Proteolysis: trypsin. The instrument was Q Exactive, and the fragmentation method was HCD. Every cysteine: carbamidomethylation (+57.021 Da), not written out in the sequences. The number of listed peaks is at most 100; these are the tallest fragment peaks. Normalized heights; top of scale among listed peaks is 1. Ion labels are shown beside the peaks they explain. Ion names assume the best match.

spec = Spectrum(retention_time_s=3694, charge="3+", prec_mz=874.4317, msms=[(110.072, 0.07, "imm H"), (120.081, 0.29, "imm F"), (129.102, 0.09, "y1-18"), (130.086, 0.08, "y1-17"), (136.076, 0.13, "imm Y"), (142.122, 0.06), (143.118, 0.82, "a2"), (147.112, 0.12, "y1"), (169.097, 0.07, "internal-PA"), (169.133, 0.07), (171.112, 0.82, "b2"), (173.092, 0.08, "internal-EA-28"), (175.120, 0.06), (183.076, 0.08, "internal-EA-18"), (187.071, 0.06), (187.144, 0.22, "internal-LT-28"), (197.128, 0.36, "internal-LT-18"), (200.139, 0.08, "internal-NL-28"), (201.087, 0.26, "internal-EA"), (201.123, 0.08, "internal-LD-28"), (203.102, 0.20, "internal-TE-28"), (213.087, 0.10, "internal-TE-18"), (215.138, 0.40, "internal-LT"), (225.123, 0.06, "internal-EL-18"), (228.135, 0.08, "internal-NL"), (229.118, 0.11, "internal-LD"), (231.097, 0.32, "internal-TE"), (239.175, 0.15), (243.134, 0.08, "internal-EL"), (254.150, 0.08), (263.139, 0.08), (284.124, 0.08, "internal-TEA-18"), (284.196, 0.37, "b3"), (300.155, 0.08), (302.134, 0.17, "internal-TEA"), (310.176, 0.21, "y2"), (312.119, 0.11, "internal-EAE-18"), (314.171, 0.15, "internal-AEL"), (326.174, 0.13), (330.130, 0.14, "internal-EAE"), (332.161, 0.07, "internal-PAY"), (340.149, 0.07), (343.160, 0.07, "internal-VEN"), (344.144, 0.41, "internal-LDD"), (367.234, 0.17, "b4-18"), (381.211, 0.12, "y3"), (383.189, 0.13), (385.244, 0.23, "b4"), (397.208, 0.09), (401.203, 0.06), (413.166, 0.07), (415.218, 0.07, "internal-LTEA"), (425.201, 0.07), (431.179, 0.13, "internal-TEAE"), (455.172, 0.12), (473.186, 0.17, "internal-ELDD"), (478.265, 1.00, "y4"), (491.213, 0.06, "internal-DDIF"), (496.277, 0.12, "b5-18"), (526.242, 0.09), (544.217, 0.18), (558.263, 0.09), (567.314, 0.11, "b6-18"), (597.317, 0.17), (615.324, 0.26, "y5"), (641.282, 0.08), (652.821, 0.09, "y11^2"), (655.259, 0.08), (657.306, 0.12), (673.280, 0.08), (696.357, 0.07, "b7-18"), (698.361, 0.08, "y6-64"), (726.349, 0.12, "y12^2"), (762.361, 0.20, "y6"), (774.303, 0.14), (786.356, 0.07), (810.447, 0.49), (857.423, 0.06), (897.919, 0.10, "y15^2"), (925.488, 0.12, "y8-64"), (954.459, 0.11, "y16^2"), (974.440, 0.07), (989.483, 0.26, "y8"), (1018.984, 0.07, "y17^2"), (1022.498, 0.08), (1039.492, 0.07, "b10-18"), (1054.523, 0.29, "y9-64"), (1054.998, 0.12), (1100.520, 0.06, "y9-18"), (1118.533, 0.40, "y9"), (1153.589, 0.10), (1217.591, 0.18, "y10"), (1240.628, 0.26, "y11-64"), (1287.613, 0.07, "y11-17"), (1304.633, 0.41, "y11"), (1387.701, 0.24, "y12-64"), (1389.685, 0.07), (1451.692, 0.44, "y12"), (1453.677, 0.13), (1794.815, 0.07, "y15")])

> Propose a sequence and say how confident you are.
GLLTEAELDDIFSVENLM[+15.9949]HPAYK (99%)

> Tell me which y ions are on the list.
y1, y2, y3, y4, y5, y6, y8, y9, y10, y11, y12, y15, y16 and y17.

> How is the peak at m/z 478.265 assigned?
The signal at m/z 478.265 is annotated y4: the last 4 residues (PAYK), charge 1+.

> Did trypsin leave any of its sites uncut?
The peptide contains none.

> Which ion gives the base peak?
mz=478.265; ion=y4; description=the last 4 residues (PAYK), charge 1+